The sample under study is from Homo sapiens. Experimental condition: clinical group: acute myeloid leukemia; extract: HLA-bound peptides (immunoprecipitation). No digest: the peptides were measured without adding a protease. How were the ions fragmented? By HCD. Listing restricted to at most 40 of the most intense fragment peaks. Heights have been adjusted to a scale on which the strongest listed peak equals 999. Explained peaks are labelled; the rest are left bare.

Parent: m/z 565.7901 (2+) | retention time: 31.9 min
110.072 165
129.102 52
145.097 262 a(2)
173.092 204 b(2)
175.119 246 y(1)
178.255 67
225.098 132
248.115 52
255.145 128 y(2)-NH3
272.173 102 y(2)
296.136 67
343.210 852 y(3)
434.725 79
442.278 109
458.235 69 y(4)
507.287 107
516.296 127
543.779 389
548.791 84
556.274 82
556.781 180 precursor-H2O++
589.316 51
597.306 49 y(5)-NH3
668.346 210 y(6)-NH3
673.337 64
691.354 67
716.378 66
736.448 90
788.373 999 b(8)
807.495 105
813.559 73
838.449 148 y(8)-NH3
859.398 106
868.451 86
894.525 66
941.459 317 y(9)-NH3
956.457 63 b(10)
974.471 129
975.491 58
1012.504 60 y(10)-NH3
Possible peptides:
1) TACGLARDAPR (0.99)
Modified residues: none
Formula: C45H79N17O15S
Monoisotopic mass: 1129.5662 Da
Mass error: -0.5 ppm
Matched intensity: 61%
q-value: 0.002
Source protein: Pancreatic progenitor cell differentiation and proliferation factor (PPDPF, Q9H3Y8)
Protein positions: 88-98
Measured neutral mass: 1129.566 Da